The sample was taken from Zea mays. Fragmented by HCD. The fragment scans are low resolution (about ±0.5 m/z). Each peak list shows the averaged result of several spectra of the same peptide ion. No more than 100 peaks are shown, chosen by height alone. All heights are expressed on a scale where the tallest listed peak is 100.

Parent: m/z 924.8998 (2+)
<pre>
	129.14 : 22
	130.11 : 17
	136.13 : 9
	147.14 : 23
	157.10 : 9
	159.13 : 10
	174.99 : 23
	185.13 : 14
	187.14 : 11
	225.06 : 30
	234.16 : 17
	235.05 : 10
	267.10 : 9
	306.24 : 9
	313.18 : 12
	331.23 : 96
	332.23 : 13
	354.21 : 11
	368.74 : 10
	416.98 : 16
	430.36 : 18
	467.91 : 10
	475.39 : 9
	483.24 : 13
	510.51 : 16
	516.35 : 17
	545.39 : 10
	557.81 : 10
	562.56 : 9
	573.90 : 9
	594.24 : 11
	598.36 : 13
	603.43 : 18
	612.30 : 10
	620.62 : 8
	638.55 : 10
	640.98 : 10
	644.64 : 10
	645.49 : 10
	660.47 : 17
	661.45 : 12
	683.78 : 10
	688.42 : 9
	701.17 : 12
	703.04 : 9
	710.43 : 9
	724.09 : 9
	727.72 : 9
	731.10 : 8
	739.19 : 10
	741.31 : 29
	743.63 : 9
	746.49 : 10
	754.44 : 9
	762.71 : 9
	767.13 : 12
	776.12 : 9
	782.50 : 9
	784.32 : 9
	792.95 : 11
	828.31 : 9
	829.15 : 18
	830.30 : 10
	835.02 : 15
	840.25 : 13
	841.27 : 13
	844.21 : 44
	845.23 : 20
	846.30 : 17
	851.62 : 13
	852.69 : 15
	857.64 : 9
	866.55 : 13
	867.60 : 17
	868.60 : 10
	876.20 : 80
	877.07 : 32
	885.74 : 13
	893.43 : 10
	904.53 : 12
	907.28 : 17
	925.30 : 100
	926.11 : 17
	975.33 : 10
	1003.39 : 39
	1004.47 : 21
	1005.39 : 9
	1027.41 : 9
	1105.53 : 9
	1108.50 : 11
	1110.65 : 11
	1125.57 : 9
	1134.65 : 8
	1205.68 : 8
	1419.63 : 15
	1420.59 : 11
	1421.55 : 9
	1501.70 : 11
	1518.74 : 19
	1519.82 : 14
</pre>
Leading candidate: HSEEEEYVWDDVPSK (0.99)
Modifications: none | Bonds covered: 13 of 14 | Order not shown by the fragments: H1-S2
Labelled peaks: 129.14 is y_1-H2O, 136.13 is imm. Y, 147.14 is y_1, 159.13 is imm. W, 225.06 is b_2, 234.16 is y_2, 313.18 is y_3-H2O, 331.23 is y_3, 354.21 is b_3, 430.36 is y_4, 483.24 is b_4, 545.39 is y_5, 594.24 is b_5-H2O, 612.30 is b_5, 660.47 is y_6, 741.31 is b_6, 904.53 is b_7, 1003.39 is b_8, 1004.47 is b_8 isotope, 1108.50 is y_9, 1419.63 is b_11, 1420.59 is b_11 isotope, 1518.74 is b_12, 1519.82 is b_12 isotope